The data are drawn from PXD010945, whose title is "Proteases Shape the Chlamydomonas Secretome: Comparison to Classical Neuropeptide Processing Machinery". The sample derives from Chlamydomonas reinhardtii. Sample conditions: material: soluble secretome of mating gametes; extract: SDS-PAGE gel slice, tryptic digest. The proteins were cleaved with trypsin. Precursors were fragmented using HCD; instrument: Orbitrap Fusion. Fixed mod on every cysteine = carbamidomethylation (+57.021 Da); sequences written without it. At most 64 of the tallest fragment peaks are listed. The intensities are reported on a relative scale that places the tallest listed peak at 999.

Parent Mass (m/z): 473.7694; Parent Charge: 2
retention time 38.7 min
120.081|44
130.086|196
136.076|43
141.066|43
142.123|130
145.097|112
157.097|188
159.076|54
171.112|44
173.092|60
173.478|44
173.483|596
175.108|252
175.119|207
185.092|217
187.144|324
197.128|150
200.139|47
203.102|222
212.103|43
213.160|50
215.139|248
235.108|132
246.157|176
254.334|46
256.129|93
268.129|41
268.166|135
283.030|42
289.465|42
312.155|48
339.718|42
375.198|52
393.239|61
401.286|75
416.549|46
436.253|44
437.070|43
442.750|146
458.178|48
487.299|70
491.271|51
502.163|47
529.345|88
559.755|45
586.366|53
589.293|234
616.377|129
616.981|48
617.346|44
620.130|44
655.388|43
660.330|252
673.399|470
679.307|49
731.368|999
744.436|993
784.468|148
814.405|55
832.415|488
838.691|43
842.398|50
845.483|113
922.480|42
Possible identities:
1. TTAGSQILR | confident
Modifications: none
Monoisotopic mass: 945.5243 Da
Fragment annotation: a2+ = 175.108 | y1+ = 175.119 | b2-H2O+ = 185.092 | b2+ = 203.102 | b3-H2O+ = 256.129 | y3+ = 401.286 | y4+ = 529.345 | y5+ = 616.377 | y6-H2O+ = 655.388 | y6+ = 673.399 | y7+ = 744.436 | y8+ = 845.483
Probable co-eluting peptide: ITAADVEAR, charge 2, m/z 473.25; its peaks: b2+ = 215.139 | y2+ = 246.157 | y3+ = 375.198 | y5+ = 589.293 | y6+ = 660.330 | y7+ = 731.368 | y8+ = 832.415